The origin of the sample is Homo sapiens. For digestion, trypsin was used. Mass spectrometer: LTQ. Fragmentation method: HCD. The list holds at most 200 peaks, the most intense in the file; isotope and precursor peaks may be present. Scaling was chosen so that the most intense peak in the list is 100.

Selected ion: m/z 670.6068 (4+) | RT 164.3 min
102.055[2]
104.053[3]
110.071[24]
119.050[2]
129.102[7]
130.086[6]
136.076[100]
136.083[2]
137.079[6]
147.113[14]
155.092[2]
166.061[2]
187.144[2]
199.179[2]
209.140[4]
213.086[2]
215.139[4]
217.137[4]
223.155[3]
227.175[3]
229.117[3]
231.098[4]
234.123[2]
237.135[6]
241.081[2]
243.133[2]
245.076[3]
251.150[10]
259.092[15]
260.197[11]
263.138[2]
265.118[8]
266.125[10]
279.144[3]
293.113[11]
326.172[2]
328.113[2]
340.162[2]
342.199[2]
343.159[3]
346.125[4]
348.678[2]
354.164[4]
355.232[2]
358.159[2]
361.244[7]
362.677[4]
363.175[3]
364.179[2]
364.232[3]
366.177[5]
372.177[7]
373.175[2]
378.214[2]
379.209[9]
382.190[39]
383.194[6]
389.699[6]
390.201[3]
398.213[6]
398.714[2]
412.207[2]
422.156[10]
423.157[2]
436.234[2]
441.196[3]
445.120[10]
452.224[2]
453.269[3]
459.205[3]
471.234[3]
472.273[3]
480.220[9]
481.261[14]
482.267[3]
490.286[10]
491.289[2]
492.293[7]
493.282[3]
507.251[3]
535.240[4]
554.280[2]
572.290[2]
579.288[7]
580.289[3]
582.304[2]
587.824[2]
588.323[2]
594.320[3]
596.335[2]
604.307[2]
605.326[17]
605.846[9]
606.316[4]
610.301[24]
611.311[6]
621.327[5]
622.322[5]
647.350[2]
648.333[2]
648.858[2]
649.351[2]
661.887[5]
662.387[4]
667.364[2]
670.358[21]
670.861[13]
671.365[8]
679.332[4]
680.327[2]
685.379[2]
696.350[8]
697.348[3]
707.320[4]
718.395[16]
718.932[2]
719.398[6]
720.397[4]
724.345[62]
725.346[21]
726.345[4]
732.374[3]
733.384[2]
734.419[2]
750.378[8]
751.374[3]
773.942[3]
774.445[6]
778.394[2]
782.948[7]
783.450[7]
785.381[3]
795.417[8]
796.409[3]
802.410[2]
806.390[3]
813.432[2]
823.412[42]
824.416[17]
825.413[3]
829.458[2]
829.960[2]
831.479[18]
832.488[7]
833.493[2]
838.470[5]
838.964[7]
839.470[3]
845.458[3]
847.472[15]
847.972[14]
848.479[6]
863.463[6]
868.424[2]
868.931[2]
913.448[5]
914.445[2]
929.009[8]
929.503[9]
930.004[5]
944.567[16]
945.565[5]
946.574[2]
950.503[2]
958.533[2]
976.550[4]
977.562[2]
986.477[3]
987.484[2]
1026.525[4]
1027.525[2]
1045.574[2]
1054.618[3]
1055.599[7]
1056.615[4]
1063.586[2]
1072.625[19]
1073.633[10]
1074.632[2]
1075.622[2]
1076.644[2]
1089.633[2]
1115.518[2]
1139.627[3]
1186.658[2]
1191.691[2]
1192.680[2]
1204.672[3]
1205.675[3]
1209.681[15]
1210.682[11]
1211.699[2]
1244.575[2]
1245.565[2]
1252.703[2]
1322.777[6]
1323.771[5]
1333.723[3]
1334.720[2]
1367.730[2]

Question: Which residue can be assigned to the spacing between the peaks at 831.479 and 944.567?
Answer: Measured gap 113.088 versus residue mass 113.084: a match to leucine or isoleucine (L/I).

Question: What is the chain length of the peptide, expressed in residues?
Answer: 22 amino acid residues.

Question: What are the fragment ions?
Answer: y1 +K (147.113); y2 +L (260.197); y3 +T (361.244); y4 +E (490.286); y6 +LD (718.395); y7 +L (831.479); y8 +I (944.567); y9 +Q (1072.625); y10 +H (1209.681); y11 +L (1322.777); y11++ (661.887); y13++ +EI (782.948); y14++ +E (847.472); y15++ +Y (929.009); b3 +MIH (382.190); b4 +V (481.261); b5 +E (610.301); b6 +N (724.345); b6++ (362.677); b7 +V (823.412); b7++ (412.207); b8 +Y (986.477); b9 +E (1115.518); b10 +E (1244.575); b11++ +I (679.332); b14++ +LHQ (868.424); b14+++ (579.288); y1-H2O (129.102); y1-NH3 (130.086); y4-H2O (472.273); y4-NH3++ (237.135); y9-H2O (1054.618); y9-NH3 (1055.599); y10-H2O++ (596.335); y13-H2O++ (773.942); y13-NH3++ (774.445); y14-H2O++ (838.470); y14-NH3++ (838.964); b6-NH3 (707.320); b6-NH3++ (354.164); b7-NH3 (806.390); a2 (217.137); a4 (453.269); a5 (582.304); a6 (696.350); a7 (795.417); internal-TL-CO (187.144); internal-IL-CO (199.179); internal-ET-H2O (213.086); internal-TL (215.139); internal-IH-CO (223.155); internal-IL (227.175); internal-VE (229.117); internal-ET (231.098); internal-EE-H2O (241.081); internal-EI (243.133); internal-DE (245.076); internal-IH (251.150); internal-EE (259.092); internal-VY (263.138); internal-YE-CO (265.118); internal-HQ (266.125); internal-YE (293.113); internal-DET-H2O (328.113); internal-LLD (342.199); internal-VEN (343.159); internal-DET (346.125); internal-QIL (355.232); internal-LDE (358.159); internal-ILH (364.232); internal-HVE (366.177); internal-EEI (372.177); internal-LHQ (379.209); internal-YEE (422.156); internal-LDET (459.205); internal-HVEN (480.220); internal-ILHQ (492.293); internal-EILH (493.282); internal-YEEI (535.240); imm. E (102.055); imm. M (104.053); imm. H (110.071); imm. Y (136.076); imm. Y isotope (137.079); b6++ isotope (363.175); internal-EEI isotope (373.175); b3 isotope (383.194); internal-YEE isotope (423.157); b4 isotope (482.267); y4 isotope (491.289); b5 isotope (611.311); y11++ isotope (662.387); a6 isotope (697.348); y6 isotope (719.398); y6 2nd isotope (720.397); b6 isotope (725.346); b6 2nd isotope (726.345); y13++ isotope (783.450); a7 isotope (796.409); b7 isotope (824.416); b7 2nd isotope (825.413); y7 isotope (832.488); y7 2nd isotope (833.493); y14-NH3++ isotope (839.470); y14++ isotope (847.972); y14++ 2nd isotope (848.479); b14++ isotope (868.931); y15++ isotope (929.503); y15++ 2nd isotope (930.004); y8 isotope (945.565); y8 2nd isotope (946.574); b8 isotope (987.484); y9-NH3 isotope (1056.615); y9 isotope (1073.633); y9 2nd isotope (1074.632); y9 3rd isotope (1075.622); y10 isotope (1210.682); y10 2nd isotope (1211.699); b10 isotope (1245.565); y11 isotope (1323.771)

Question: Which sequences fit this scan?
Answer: MIHVENVYEEILHQILLDETLK
Estimated confidence: 99%
Alternatives: none

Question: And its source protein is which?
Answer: Protein Niban 1 (NIBAN1, Q9BZQ8), residues 534 to 555.

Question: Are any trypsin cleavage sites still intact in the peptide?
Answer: Missed cleavages: none.

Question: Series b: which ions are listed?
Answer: b3, b4, b5, b6, b7, b8, b9, b10, b11 and b14.

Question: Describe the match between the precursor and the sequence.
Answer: We calculate m/z 670.6070, so the error is -0.3 ppm.